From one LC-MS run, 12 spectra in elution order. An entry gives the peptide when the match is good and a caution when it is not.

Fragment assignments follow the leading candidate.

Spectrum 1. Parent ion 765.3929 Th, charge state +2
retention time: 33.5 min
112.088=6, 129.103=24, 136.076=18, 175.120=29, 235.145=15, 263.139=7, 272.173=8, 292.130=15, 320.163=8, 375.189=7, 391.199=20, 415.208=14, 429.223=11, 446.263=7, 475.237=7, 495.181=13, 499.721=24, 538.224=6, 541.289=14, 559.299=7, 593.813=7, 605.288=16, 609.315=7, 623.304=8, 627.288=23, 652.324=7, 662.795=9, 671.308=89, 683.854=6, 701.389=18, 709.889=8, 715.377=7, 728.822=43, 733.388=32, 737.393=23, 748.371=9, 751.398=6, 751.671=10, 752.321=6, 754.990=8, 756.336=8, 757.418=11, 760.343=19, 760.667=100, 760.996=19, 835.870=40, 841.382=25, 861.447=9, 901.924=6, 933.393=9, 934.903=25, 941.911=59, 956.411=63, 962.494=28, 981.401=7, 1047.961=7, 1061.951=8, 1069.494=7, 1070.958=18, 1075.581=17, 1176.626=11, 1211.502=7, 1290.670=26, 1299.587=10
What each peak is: immonium R-NH3 (112.088) | immonium Y (136.076) | y(1) (175.120) | a(2) (235.145) | b(2) (263.139) | b(3) (391.199) | b(4) (538.224) | y(4)-H2O (605.288) | y(4) (623.304) | b(6)-CH4SO (715.377) | parent-CH4SO++ (733.388) | y(5) (751.398) | y(8)-CH4SO (1075.581)
Interpretation: VYQM[Oxidation]LQKWVM[Dioxidation]R
Probability: 20%
Other contenders: VYQM[Oxidation]LQKW[Dioxidation]VMR (prob. 20%); none of these (prob. 60%)
Localization is not certain.
Measured neutral mass: 1528.771 Da

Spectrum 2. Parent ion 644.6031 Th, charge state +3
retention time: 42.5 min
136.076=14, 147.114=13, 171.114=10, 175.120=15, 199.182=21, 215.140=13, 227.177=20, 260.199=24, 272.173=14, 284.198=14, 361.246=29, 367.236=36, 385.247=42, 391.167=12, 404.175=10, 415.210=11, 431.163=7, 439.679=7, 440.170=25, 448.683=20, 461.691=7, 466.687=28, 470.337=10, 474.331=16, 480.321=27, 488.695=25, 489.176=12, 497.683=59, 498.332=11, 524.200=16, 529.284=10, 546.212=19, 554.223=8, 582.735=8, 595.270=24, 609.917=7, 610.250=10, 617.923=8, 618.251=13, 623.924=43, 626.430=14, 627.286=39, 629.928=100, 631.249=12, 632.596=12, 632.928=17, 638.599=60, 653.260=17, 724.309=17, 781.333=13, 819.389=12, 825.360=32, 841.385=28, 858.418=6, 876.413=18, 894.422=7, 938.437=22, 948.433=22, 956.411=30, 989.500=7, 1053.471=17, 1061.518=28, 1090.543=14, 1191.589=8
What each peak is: immonium Y (136.076) | y(1) (175.120) | y(2) (272.173) | y(6)-H2O++ (404.175) | b(4) (415.210) | b(9)-NH3++ (489.176) | b(9)++ (497.683) | y(8)++ (546.212) | b(10)++ (554.223) | y(4) (595.270) | b(6) (627.286) | parent-H2O+++ (638.599) | y(10)++ (653.260) | y(5) (724.309) | y(6) (825.360) | b(8) (841.385) | y(7) (938.437)
Interpretation: SGNRPDVDDITEYC[Carbamidomethyl]PR with a calcium ion in place of two protons (+37.947 Da); the site is not settled
Probability: 90%
Measured neutral mass: 1930.787 Da

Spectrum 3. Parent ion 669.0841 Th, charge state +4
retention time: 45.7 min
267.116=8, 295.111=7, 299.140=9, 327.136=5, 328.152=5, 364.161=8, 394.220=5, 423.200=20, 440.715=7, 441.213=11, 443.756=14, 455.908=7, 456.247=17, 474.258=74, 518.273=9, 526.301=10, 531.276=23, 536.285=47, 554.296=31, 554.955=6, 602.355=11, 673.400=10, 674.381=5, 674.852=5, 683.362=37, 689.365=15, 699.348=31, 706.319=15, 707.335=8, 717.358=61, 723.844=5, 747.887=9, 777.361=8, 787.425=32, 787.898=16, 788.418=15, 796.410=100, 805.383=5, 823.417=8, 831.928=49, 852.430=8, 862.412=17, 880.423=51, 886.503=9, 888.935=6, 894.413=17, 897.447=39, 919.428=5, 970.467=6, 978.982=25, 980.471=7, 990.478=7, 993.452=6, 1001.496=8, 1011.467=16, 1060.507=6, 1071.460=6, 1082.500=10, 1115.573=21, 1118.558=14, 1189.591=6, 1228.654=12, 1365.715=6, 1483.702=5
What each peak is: int YM-CO (267.116) | int YM (295.111) | int YY-CO (299.140) | int YY (327.136) | int PTE (328.152) | int PEH (364.161) | y(7)++ (394.220) | b(5)-H2O (423.200) | b(8)++ (440.715) | b(5) (441.213) | y(8)++ (443.756) | y(12)+++ (455.908) | y(4)-H2O (456.247) | y(4) (474.258) | a(6) (526.301) | y(14)+++ (531.276) | b(6)-H2O (536.285) | b(6) (554.296) | y(15)+++ (554.955) | y(5) (602.355) | y(12)-NH3++ (674.852) | y(12)++ (683.362) | a(7) (689.365) | b(7)-H2O (699.348) | int PEHLND (706.319) | b(7) (717.358) | y(13)++ (747.887) | y(7) (787.425) | y(14)-NH3++ (787.898) | y(14)++ (796.410) | y(15)-NH3++ (823.417) | y(15)++ (831.928) | a(8) (852.430) | b(8)-H2O (862.412) | b(8) (880.423) | y(8) (886.503) | y(16)-NH3++ (888.935) | b(16)++ (894.413) | y(16)++ (897.447) | y(17)-NH3++ (970.467) | y(17)++ (978.982) | b(9)-H2O (993.452) | b(9) (1011.467) | y(18)++ (1060.507) | b(10) (1082.500) | y(10) (1115.573) | y(11) (1228.654) | y(12) (1365.715)
Interpretation: KN[Ammonia-loss]GGTLYYMAPEHLNDVNAKPTEK
Probability: 70%
Other contenders: none of these (prob. 30%)
Measured neutral mass: 2672.307 Da

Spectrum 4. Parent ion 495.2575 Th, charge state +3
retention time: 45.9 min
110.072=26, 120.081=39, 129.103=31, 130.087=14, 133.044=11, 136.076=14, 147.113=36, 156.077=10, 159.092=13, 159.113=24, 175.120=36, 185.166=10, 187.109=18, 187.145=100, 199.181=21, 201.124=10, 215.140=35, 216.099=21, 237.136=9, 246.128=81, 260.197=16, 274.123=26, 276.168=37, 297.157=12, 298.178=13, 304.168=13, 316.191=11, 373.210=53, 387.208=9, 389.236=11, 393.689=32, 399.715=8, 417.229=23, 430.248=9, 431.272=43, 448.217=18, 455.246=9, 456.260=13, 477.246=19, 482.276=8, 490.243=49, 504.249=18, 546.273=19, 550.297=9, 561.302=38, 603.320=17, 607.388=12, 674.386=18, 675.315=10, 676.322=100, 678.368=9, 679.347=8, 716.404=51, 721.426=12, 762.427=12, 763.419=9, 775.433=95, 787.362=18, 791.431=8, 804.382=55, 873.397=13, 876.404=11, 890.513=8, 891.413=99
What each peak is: immonium F (120.081) | y(1)-H2O (129.103) | y(1)-NH3 (130.087) | y(1) (147.113) | y(2) (260.197) | a(3) (389.236) | b(3) (417.229) | b(4)-CH4SO (482.276) | b(4) (546.273) | y(5) (607.388) | b(5) (675.315) | b(5) 13C (676.322) | y(6) (721.426) | y(7)-NH3 (791.431)
Interpretation: RM[Oxidation]LEESNLSFLK with an M+1 precursor
Probability: 40%
Other contenders: RM[Oxidation]LEESN[Deamidated]LSFLK (prob. 35%); none of these (prob. 25%)
The extra dalton could be deamidation or an isotope peak.
Measured neutral mass: 1482.751 Da (M+1 peak)

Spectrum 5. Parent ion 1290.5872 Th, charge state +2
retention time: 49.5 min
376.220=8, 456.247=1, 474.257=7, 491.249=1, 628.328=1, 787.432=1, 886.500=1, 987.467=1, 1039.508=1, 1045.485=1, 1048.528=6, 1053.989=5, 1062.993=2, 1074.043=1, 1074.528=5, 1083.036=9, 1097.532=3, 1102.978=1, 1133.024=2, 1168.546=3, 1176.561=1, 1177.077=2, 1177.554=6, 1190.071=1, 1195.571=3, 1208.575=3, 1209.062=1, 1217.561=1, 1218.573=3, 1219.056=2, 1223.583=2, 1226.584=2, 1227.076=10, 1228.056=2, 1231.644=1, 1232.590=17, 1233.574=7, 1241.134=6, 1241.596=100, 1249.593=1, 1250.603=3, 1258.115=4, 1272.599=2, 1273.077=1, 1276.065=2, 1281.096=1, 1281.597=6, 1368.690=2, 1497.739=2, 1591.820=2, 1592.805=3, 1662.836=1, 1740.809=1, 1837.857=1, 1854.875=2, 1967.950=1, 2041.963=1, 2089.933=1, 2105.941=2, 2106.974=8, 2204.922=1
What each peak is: y(4) (376.220) | y(5) (491.249) | b(5)-H3PO4 (628.328) | y(18)-H2O++ (1039.508) | y(18)++ (1048.528) | b(17)-H3PO4++ (1053.989) | y(19)-H3PO4++ (1083.036) | b(17)++ (1102.978) | b(19)-H3PO4++ (1133.024) | b(20)-H3PO4++ (1168.546) | y(11) (1231.644) | parent-H3PO4++ (1241.596) | parent-H2O++ (1281.597) | y(12) (1368.690) | y(13) (1497.739) | y(15) (1740.809) | y(16)-NH3 (1837.857) | y(16) (1854.875) | y(17) (1967.950) | b(16) (2089.933) | b(17)-H3PO4 (2106.974) | b(17) (2204.922)
Interpretation: MWS[Phospho]KLNNEEHNELREVDGTAK
Probability: 98%
Theoretical neutral mass: 2579.1476 Da | Matched intensity: 59% | Measured neutral mass: 2579.160 Da

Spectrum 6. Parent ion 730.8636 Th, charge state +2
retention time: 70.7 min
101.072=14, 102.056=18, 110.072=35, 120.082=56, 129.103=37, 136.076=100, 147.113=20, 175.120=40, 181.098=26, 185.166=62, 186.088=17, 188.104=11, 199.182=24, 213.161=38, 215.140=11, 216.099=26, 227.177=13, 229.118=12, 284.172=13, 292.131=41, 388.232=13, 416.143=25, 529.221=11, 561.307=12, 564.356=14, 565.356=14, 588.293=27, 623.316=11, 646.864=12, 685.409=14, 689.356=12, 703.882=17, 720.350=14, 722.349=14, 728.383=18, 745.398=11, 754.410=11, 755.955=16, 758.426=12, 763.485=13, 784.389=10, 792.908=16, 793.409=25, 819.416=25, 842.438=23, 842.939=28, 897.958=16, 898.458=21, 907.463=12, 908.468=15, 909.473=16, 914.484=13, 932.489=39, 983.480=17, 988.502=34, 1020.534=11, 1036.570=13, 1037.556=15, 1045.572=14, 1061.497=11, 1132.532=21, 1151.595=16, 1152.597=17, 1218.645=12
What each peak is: y(1) (175.120) | b(2) (186.088) | y(3) (388.232) | b(4) (416.143) | b(5) (529.221) | y(4)-H2O (588.293) | y(5) (720.350) | parent-NH3++ (722.349) | y(6) (819.416) | y(7) (932.489) | y(8) (1045.572)
Interpretation: ANDDIIVNW[Dioxidation]VNR
Probability: 85%
Other contenders: none of these (prob. 15%)
Theoretical neutral mass: 1459.7056 Da | Matched intensity: 18% | Measured neutral mass: 1459.713 Da

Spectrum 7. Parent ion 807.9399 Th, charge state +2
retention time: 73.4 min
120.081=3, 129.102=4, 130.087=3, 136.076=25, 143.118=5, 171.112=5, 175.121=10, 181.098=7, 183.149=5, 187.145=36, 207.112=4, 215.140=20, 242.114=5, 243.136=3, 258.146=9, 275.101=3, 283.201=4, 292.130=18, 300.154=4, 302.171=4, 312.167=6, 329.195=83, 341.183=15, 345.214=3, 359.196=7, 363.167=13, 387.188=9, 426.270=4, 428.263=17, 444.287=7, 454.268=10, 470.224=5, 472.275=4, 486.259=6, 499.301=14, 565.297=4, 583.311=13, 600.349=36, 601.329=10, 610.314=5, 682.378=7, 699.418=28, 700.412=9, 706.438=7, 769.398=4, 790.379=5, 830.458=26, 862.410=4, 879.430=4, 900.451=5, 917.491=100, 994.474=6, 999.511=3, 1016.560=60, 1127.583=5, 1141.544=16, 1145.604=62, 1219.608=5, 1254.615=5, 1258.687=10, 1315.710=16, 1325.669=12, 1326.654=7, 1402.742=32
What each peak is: nothing assigned
Interpretation: no confident match
Measured neutral mass: 1613.865 Da

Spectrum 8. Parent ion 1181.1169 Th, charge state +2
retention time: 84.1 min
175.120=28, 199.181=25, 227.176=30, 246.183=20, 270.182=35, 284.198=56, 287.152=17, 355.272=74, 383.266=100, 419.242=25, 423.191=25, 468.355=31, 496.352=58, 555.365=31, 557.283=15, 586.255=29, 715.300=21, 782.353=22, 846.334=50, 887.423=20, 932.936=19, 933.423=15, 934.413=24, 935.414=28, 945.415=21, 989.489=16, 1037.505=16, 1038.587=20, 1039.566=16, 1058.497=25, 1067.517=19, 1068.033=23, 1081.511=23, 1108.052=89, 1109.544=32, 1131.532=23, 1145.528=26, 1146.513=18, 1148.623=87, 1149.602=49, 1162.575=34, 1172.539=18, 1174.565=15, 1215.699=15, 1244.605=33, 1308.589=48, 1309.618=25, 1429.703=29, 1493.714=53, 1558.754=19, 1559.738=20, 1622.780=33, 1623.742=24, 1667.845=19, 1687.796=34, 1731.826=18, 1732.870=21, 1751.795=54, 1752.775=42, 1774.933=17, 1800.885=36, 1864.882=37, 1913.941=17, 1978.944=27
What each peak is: a(2) (199.181) | b(2) (227.176) | int LGV (270.182) | b(3) (284.198) | a(4) (355.272) | b(4) (383.266) | y(3) (423.191) | a(5) (468.355) | b(5) (496.352) | y(4) (586.255) | y(5) (715.300) | y(6) (846.334) | y(15)++ (932.936) | y(7) (945.415) | y(16)++ (989.489) | y(8) (1058.497) | y(18)++ (1067.517) | y(9) (1145.528) | parent-CH4SO++ (1148.623) | b(11) (1215.699) | y(10) (1308.589) | y(12)-CH4SO (1429.703) | y(12) (1493.714) | y(13)-CH4SO (1558.754) | y(14)-CH4SO (1687.796) | y(14) (1751.795) | y(15)-CH4SO (1800.885) | y(15) (1864.882)
Interpretation: LLGVIIEEGKYSLVMEYM[Oxidation]EK with an M+1 precursor
Probability: 99%
Theoretical neutral mass: 2359.2055 Da | Matched intensity: 54% | Measured neutral mass: 2360.219 Da (M+1 peak)

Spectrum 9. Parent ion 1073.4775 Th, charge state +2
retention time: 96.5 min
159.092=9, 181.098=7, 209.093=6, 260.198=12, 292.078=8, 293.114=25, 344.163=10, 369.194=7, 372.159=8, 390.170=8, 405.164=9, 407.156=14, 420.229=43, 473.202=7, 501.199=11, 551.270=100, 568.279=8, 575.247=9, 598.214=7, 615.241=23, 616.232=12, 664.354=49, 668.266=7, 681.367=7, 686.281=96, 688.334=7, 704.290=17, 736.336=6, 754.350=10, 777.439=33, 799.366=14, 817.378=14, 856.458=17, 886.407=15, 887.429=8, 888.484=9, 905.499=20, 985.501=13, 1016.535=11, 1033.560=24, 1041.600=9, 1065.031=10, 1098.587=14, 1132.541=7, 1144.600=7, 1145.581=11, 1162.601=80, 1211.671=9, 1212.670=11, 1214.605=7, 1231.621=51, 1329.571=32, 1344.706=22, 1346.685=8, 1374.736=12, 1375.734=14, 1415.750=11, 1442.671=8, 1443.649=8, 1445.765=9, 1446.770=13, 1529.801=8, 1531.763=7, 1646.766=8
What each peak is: b(2)-H2O (209.093) | y(2) (260.198) | b(3)-H2O (372.159) | b(3) (390.170) | int YEN (407.156) | y(3) (420.229) | b(4)-H2O (501.199) | int PYENA (575.247) | b(5)-H2O (615.241) | b(5)-NH3 (616.232) | b(6)-H2O (686.281) | int PYENAI (688.334) | b(6) (704.290) | b(7)-H2O (799.366) | b(7) (817.378) | y(10) (1329.571) | y(11) (1442.671)
Interpretation: EPYENAIC[Trioxidation]EQQLIM[Oxidation]C[Carbamidomethyl]IK
Probability: 35%
Other contenders: none of these (prob. 65%)
Measured neutral mass: 2144.940 Da

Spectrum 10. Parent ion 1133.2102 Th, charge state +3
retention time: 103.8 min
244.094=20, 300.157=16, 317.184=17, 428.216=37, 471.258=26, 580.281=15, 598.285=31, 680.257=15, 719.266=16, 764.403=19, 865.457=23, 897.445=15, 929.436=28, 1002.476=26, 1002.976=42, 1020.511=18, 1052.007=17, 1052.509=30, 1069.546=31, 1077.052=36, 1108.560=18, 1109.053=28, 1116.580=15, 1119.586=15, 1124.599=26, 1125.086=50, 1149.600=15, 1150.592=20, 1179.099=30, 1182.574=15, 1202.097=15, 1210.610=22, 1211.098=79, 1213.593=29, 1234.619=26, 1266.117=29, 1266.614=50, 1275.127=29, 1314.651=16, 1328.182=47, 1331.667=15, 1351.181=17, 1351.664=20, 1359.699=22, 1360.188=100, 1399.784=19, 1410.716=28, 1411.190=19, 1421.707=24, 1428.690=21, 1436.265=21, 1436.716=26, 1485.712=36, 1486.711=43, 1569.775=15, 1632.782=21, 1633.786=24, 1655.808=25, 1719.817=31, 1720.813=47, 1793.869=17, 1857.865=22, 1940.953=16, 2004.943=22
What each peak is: b(3) (300.157) | b(4) (428.216) | b(6) (680.257) | b(7)-H2O (719.266) | y(6) (764.403) | y(7) (865.457) | y(19)++ (1002.476) | y(19)++ 13C (1002.976) | y(20)++ (1052.007) | y(9)-NH3 (1052.509) | y(9) (1069.546) | y(21)++ (1108.560) | y(21)++ 13C (1109.053) | y(11)-CH4SO (1149.600) | y(23)-NH3++ (1202.097) | y(23)++ (1210.610) | y(11) (1213.593) | y(24)-NH3++ (1266.117) | y(24)-NH3++ 13C (1266.614) | y(12) (1314.651) | y(26)-NH3++ (1351.181) | y(26)++ (1359.699) | y(15)-CH4SO (1421.707) | y(14) (1428.690) | y(15) (1485.712) | y(15) 13C (1486.711) | y(16) (1632.782) | y(31)-H2O++ (1633.786) | y(17)-CH4SO (1655.808) | y(17) (1719.817) | y(17) 13C (1720.813)
Interpretation: LADQC[Trioxidation]TGLQGFLVFHSFGGGTGSGFTSLLM[Oxidation]ER
Probability: 85%
Other contenders: none of these (prob. 15%)
Theoretical neutral mass: 3396.5755 Da | Matched intensity: 47% | Measured neutral mass: 3396.609 Da

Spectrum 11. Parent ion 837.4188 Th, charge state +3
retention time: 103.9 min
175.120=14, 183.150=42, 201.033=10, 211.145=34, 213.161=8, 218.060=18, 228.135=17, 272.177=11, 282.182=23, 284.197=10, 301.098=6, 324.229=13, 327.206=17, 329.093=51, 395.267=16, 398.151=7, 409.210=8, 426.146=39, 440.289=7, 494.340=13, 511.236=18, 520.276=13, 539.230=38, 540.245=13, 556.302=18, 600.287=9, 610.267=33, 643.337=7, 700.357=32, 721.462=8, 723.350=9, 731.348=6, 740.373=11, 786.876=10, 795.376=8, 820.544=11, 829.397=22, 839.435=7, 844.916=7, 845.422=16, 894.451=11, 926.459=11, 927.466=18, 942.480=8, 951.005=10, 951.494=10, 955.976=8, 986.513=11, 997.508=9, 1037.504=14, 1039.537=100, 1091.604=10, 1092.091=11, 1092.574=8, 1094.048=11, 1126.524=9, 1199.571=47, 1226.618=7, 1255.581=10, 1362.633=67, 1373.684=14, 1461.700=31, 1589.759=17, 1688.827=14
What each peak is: y(1) (175.120) | int PL-CO (183.150) | int PL (211.145) | int LV (213.161) | b(2) (218.060) | int VQ (228.135) | int PLA (282.182) | int ALV (284.197) | a(3) (301.098) | int VVQ (327.206) | b(3) (329.093) | int PLAL (395.267) | a(4) (398.151) | b(4) (426.146) | int LVVQ (440.289) | a(5) (511.236) | y(9)++ (520.276) | b(5) (539.230) | y(4) (556.302) | y(10)++ (600.287) | b(6) (610.267) | y(5) (643.337) | y(6) (700.357) | b(7) (723.350) | y(12)++ (731.348) | y(13)-NH3++ (786.876) | y(13)++ (795.376) | y(7) (829.397) | y(14)++ (844.916) | y(15)++ (894.451) | y(8) (942.480) | y(17)++ (986.513) | y(9) (1039.537) | y(10) (1199.571) | y(11) (1362.633) | y(12) (1461.700) | y(13) (1589.759) | y(14) (1688.827)
Interpretation: C[Carbamidomethyl]GQ[Ammonia-loss]PLALVVQVYC[Carbamidomethyl]PLEGSPFHR
Probability: 75%
Other contenders: none of these (prob. 25%)
Measured neutral mass: 2509.235 Da

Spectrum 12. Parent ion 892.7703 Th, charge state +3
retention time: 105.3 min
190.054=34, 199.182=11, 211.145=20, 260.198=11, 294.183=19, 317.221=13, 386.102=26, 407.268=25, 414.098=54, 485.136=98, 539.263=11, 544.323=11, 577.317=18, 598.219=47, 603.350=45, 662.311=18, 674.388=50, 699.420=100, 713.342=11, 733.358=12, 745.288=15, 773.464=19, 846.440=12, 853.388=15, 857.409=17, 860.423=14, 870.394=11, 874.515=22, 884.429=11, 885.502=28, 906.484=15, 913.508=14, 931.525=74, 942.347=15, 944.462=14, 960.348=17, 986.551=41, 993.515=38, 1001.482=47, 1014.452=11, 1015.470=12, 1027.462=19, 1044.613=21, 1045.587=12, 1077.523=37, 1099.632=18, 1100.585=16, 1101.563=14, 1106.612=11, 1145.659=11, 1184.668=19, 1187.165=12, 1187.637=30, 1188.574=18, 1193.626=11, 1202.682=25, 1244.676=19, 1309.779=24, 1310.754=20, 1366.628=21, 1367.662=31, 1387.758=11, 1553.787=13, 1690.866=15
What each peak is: y(2) (260.198) | y(3) (317.221) | a(3) (386.102) | b(3) (414.098) | b(4) (485.136) | b(5) (598.219) | y(7) (603.350) | y(8) (674.388) | b(6) (745.288) | y(9) (773.464) | y(10) (874.515) | y(11)-H2O (913.508) | y(11) (931.525) | y(12) (1044.613) | y(13) (1145.659) | y(14)-H2O (1184.668) | y(14) (1202.682) | y(16) (1387.758) | y(19) (1690.866)
Interpretation: C[Trioxidation]DFALFLGASSENAGTLGTVAGSAAGLK
Probability: 85%
Other contenders: none of these (prob. 15%)
Theoretical neutral mass: 2675.2749 Da | Matched intensity: 39% | Measured neutral mass: 2675.289 Da

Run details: The sample was taken from Homo sapiens. The study asks how tyrosine phosphorylation of RIPK1 regulates TNF-induced cell death and inflammation. For the proteomics part, Flag-tagged human RIPK1 was overexpressed in HEK293T cells and immunoprecipitated to identify associated proteins, including candidate kinases, by LC-MS/MS of excised gel bands. Experimental condition: strain: HEK293T; material: cells; genotype: overexpression of Flag-tagged human RIPK1; treatment: anti-Flag pull-down of Flag-RIPK1; extract: anti-Flag immunoprecipitate, in-gel tryptic digest. Proteolysis: trypsin. Spectra were acquired by HCD fragmentation; the instrument was Orbitrap Fusion.